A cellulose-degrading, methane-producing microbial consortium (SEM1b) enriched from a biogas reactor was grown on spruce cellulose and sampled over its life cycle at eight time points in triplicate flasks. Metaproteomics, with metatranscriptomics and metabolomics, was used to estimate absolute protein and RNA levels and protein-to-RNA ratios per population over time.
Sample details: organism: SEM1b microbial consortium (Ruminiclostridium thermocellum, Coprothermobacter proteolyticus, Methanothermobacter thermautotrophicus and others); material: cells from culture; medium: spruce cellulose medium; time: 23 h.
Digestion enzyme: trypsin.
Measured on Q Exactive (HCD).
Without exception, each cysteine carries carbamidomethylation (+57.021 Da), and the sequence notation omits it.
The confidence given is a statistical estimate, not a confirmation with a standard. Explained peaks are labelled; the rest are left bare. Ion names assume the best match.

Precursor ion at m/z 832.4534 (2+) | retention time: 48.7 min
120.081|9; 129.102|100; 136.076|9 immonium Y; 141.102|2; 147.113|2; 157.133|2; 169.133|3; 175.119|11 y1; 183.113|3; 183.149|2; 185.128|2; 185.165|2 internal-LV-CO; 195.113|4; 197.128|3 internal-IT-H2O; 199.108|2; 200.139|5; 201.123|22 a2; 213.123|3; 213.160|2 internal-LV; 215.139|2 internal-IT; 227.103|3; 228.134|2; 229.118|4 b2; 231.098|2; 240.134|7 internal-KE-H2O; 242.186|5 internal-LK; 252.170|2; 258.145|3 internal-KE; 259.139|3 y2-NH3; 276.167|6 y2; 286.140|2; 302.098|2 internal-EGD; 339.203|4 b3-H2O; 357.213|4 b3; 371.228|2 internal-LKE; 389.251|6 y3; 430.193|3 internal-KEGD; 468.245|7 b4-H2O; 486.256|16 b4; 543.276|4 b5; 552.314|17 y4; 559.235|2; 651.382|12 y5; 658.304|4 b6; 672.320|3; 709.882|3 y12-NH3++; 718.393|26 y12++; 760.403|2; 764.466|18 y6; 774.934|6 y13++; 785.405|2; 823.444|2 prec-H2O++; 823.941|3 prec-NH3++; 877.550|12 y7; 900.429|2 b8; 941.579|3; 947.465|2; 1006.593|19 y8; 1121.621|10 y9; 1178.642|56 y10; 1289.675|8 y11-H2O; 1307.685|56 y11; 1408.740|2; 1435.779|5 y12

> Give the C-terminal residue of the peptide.
That is arginine (R).

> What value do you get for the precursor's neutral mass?
It is 1662.892 Da, since (m/z − 1.00728) × 2 gives that value.

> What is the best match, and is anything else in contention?
DLKEGDEILVYITR
Probability: 99%

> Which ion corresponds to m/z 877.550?
At m/z 877.550 the ion is y7, which denotes the last 7 residues (ILVYITR), charge 1+.